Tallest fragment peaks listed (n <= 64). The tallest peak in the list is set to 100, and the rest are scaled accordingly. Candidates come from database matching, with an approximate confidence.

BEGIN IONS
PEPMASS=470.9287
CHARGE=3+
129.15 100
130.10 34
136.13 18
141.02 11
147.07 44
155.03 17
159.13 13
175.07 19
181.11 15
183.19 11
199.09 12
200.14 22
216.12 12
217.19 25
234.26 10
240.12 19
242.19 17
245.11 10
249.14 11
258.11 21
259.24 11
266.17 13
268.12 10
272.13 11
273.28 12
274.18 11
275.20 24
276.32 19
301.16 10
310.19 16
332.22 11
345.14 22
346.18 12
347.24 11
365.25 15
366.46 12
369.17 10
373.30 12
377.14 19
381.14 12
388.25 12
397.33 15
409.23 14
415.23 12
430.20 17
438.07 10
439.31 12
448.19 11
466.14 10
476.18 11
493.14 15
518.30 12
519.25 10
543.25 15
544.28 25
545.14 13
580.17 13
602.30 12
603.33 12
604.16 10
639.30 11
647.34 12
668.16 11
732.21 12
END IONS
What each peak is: y1+ +K = 147.07, y2+ +K = 275.20, y3+ +I = 388.25, b3+ +NIH = 365.25, b3++ = 183.19, b4+ +Q = 493.14, b5+ +S = 580.17, b8++ +VSE = 448.19, y1-H2O+ = 129.15, a2+ = 200.14
Assignment: NIHQSVSEQIKK
Probability: 85%
Next best: AT[Phospho]VKAKPTTASKK 10%
PTMs: none
Elemental formula: C60H103N19O20
Calculated monoisotopic mass: 1409.7627 Da
Share of listed intensity explained: 26%
Bonds covered: 7 of 11

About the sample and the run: The biological source of the sample is Mus musculus. Experimental condition: material: spinal cord lysate; extract: SDS-PAGE gel slice, in-gel trypsin digest. The instrument used was Orbitrap Fusion Lumos. Fragment tolerance: 0.5 m/z.